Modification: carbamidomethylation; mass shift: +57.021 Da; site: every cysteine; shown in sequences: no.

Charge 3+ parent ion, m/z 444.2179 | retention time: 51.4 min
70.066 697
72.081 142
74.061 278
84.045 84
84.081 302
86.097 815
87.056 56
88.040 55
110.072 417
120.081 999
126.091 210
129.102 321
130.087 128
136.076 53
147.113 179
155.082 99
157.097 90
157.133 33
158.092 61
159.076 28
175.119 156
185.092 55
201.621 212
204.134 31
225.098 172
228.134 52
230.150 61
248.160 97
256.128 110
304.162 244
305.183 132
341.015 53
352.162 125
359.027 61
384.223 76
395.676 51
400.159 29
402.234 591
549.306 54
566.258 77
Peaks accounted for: 147.113 -> y1 | 74.061 -> y1++ | 248.160 -> y2 | 305.183 -> y3 | 402.234 -> y4 | 201.621 -> y4++ | 549.306 -> y5 | 129.102 -> y1-H2O | 130.087 -> y1-NH3 | 230.150 -> y2-H2O | 384.223 -> y4-H2O | 155.082 -> internal-PG | 159.076 -> internal-GT | 225.098 -> internal-SH | 256.128 -> internal-PGT | 70.066 -> imm P | 84.081 -> imm K-NH3 | 86.097 -> imm L/I | 87.056 -> imm N | 88.040 -> imm D | 110.072 -> imm H | 120.081 -> imm F
Peptide candidates:
1. LSHNNDTFPGTK [confident]
Elemental formula: C57H87N17O20
Precursor error: +0.4 ppm
Explained intensity: 79%
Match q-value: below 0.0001
Measured neutral mass: 1329.632 Da
Order not shown by the fragments: L1-T7

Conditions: The material is from Trichoplax sp. H2. Recorded for this sample: material: whole animals. The digest was prepared with trypsin. Setup: Q Exactive, HCD.